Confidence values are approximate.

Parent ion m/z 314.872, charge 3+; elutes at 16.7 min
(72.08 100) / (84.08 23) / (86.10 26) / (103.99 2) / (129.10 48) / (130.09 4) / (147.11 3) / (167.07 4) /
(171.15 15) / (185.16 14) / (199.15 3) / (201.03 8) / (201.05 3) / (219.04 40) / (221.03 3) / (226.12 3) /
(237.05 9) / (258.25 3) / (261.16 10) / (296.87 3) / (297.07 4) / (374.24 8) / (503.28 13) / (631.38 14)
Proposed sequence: VVLKELNK, 0.99
Chemical formula: C43H79N11O12; Backbone bonds with an ion: 6 of 7
Peak assignments: {"72.08": "V immonium", "84.08": "K-NH3 immonium", "86.10": "L/I immonium", "129.10": "y1-H2O", "130.09": "y1-NH3", "147.11": "y1", "171.15": "a2", "199.15": "b2", "261.16": "y2", "374.24": "y3", "503.28": "y4", "631.38": "y5"}

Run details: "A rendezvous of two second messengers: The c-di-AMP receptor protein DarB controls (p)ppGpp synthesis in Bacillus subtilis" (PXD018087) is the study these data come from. Organism: Bacillus subtilis subsp. subtilis str. 168. Recorded for this sample: strain: 168; material: affinity pull-down eluate; extract: SDS-PAGE gel band, in-gel trypsin digest. Proteolytic enzyme: trypsin. Precursor fragmentation: HCD.